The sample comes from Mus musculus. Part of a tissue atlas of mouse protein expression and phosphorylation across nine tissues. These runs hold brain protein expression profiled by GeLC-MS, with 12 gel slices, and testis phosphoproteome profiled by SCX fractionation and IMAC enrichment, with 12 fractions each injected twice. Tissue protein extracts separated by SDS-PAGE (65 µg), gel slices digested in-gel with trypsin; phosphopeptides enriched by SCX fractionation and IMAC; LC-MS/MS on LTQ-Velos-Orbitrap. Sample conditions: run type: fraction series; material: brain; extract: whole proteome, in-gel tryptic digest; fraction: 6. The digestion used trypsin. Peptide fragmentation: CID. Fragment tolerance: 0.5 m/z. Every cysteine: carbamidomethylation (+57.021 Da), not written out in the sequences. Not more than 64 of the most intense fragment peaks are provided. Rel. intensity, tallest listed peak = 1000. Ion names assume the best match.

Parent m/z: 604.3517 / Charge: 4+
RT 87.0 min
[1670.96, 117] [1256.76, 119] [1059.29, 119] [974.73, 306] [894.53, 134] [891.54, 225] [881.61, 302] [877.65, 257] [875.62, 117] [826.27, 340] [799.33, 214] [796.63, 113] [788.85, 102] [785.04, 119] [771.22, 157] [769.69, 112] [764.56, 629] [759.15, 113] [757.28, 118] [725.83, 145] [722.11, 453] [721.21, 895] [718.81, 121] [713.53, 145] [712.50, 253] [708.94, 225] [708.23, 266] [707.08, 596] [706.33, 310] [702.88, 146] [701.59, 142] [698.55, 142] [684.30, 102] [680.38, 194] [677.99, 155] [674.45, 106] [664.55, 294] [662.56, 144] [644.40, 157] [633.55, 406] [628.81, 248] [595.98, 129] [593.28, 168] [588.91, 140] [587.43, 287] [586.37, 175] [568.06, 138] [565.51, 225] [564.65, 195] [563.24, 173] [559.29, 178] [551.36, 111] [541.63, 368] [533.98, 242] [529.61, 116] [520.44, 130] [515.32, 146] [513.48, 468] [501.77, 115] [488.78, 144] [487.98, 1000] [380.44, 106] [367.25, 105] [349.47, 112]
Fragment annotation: y4 520.44, y5 +L 633.55, y6 +M 764.56, y7 +I 877.65, y8 +P 974.73, y8++ 487.98, y10++ +PL 593.28, y11++ +A 628.81, y19+++ 706.33, b13++ 664.55, b14++ +L 721.21, b15++ +P 769.69, b16++ +I 826.27, b17++ +M 891.54
First choice: ANLLEIAPHLSAPLPIMLPLYK
Chance of being right: 99%
Mass error: -1.2 ppm | Matched intensity: 37% | Bond coverage: 9 of 21 | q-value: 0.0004 | Measured neutral mass: 2413.378 Da | Residues the ladder does not order: A1-L3, L4-S11, P19-K22